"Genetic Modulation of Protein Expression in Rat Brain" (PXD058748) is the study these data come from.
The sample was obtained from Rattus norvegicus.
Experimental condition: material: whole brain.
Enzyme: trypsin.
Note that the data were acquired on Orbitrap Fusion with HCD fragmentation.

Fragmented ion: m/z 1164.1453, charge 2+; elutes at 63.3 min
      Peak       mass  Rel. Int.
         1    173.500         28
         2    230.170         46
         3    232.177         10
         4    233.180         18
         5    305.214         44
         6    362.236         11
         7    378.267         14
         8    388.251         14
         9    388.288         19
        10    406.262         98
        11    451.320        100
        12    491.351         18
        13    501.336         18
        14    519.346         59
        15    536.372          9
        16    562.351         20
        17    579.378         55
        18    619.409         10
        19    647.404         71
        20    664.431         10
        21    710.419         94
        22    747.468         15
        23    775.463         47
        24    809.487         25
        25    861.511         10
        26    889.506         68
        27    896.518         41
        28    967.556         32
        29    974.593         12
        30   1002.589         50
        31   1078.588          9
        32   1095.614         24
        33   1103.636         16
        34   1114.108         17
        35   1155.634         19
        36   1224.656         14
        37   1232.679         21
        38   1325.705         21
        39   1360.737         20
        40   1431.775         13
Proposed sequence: (tmtpro)-TIQQNITEQASVMQK(tmtpro)
Confidence in the match: near certain, 99%
PTMs: a TMTpro tag on the N-terminus and a TMTpro tag on K15; Molecular formula: C87[13C]14H173N23[15N]4O32S; Share of listed intensity explained: 85%; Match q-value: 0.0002; Source protein: Deubiquitinating protein VCPIP1 (Vcpip1, Q8CF97); Position in protein: 714-728; Precursor neutral mass: 2326.276 Da
Fragment ions: 451.320 is y1 | 579.378 is y2 | 710.419 is y3 | 809.487 is y4 | 896.518 is y5 | 967.556 is y6 | 1095.614 is y7 | 1224.656 is y8 | 1325.705 is y9 | 406.262 is b1 | 519.346 is b2 | 647.404 is b3 | 775.463 is b4 | 889.506 is b5 | 1002.589 is b6 | 1103.636 is b7 | 1232.679 is b8 | 1360.737 is b9 | 1431.775 is b10 | 562.351 is y2-NH3 | 1078.588 is y7-NH3 | 501.336 is b2-H2O | 378.267 is a1 | 491.351 is a2 | 619.409 is a3 | 747.468 is a4 | 861.511 is a5 | 974.593 is a6 | 1155.634 is prec-NH3^2+ | 305.214 is intact tag